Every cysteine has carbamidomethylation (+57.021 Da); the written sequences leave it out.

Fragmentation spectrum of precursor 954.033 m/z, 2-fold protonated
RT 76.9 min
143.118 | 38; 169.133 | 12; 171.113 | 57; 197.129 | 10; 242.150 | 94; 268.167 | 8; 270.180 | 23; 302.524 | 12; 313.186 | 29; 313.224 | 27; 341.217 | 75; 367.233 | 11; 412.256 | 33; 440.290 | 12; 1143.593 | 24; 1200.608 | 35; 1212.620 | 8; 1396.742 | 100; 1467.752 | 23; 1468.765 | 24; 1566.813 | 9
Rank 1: AVAVVAPVGPTETAQELVR (0.90)
PTMs: none
Backbone bonds with an ion: 7 of 18
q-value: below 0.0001
Measured neutral mass: 1906.051 Da
Order not shown by the fragments: A1-V2, P7-V8, P10-R19
Fragment annotation: 143.118: a2, 169.133: internal PV-CO, 171.113: b2, 197.129: internal PV, 242.150: b3, 268.167: internal VAP, 270.180: internal VAV, 313.224: a4, 341.217: b4, 367.233: internal VVAP, 440.290: b5, 1143.593: y10, 1200.608: y11, 1396.742: y13, 1467.752: y14, 1468.765: y14 isotope

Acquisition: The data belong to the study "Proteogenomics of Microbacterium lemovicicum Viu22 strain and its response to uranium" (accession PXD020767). Taxon: Microbacterium sp. LEw-1055. Recorded for this sample: strain: Viu22. Proteins were digested with trypsin. The instrument was Q Exactive HF.